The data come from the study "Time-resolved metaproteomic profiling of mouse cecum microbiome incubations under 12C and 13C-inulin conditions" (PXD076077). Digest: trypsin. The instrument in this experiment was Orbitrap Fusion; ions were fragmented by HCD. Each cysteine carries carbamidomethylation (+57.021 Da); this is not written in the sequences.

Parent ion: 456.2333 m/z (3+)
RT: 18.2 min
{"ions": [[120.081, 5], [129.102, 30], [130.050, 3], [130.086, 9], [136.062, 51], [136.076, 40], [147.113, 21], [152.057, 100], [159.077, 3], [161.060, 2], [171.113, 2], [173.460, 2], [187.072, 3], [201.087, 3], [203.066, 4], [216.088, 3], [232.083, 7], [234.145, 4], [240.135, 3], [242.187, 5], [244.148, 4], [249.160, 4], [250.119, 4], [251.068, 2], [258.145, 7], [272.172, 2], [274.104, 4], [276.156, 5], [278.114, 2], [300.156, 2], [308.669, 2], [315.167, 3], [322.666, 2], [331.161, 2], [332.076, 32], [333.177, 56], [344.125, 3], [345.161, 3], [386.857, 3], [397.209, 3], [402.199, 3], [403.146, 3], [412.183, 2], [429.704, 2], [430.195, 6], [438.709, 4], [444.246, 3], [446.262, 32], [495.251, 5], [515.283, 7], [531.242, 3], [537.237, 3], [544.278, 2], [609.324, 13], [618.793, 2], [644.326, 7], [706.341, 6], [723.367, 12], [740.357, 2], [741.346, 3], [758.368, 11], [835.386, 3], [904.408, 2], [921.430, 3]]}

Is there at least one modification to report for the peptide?
No reportable modification.

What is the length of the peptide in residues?
Residues: 12.

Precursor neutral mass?
1365.678 Da, found by subtracting 1.00728 from the m/z and multiplying the difference by 3.

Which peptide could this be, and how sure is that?
* LKSDAENYLGEK - 99%

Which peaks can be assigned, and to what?
129.102 y_1-H2O
130.086 y_1-NH3
136.076 immonium Y
147.113 y_1
159.077 internal DA-CO
171.113 internal LG
187.072 internal DA
201.087 internal AE
203.066 internal SD
242.187 b_2
250.119 internal NY-CO
258.145 b_5++
274.104 internal SDA
276.156 y_2
278.114 internal NY
300.156 internal LGE
315.167 y_3-H2O
322.666 b_6++
331.161 internal KSD
333.177 y_3
402.199 internal KSDA
403.146 internal SDAE
444.246 b_4
446.262 y_4
515.283 b_5
609.324 y_5
618.793 y_11-NH3++
644.326 b_6
706.341 y_6-NH3
723.367 y_6
740.357 b_7-H2O
741.346 b_7-NH3
758.368 b_7
835.386 y_7-NH3
904.408 b_8-NH3
921.430 b_8

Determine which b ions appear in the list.
b2, b4, b5, b6, b7 and b8.

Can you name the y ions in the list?
y1, y2, y3, y4, y5 and y6.

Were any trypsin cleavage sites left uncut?
Cleavage was missed after K2, for a total of 1.

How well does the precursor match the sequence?
Computed m/z 456.2331, giving +0.3 ppm error.